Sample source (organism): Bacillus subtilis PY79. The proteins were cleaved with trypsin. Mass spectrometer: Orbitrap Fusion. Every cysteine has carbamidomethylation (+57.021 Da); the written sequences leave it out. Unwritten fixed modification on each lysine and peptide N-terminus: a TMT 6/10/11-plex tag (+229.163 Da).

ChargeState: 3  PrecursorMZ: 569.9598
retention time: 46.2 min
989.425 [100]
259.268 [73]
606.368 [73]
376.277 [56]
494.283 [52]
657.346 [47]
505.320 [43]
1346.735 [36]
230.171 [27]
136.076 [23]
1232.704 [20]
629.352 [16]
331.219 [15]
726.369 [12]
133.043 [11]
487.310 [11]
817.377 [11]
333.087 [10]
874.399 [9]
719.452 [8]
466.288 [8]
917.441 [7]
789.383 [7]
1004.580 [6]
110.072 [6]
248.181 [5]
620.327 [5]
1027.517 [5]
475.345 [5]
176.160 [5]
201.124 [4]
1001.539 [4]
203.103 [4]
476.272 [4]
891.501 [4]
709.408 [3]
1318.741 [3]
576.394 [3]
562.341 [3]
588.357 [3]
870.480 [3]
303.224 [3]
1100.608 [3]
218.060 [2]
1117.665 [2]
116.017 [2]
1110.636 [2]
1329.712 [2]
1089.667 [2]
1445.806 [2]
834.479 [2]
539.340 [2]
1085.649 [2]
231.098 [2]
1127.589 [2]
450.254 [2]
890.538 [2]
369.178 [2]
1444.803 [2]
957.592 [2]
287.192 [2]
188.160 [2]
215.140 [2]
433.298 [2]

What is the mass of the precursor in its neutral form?
By the relation M = (m/z − 1.00728) × 3, M is 1706.858 Da.

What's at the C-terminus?
Lysine, symbol K.

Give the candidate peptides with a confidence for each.
TYYCGDITEK
Probability correct: 0.99

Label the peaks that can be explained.
| m/z | ion |
|---|---|
| 133.043 | C(cam) immonium |
| 136.076 | Y immonium |
| 203.103 | int. TE-CO |
| 215.140 | int. IT |
| 218.060 | int. CG |
| 230.171 | tag ion |
| 231.098 | int. TE |
| 303.224 | a1 |
| 331.219 | b1 |
| 333.087 | int. CGD |
| 376.277 | y1 |
| 466.288 | a2 |
| 476.272 | b2-H2O |
| 487.310 | y2-H2O |
| 494.283 | b2 |
| 505.320 | y2 |
| 588.357 | y3-H2O |
| 606.368 | y3 |
| 629.352 | a3 |
| 657.346 | b3 |
| 719.452 | y4 |
| 789.383 | a4 |
| 817.377 | b4 |
| 834.479 | y5 |
| 874.399 | b5 |
| 891.501 | y6 |
| 989.425 | b6 |

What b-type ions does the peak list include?
b1, b2, b3, b4, b5 and b6.

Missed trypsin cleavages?
Missed cleavages: none.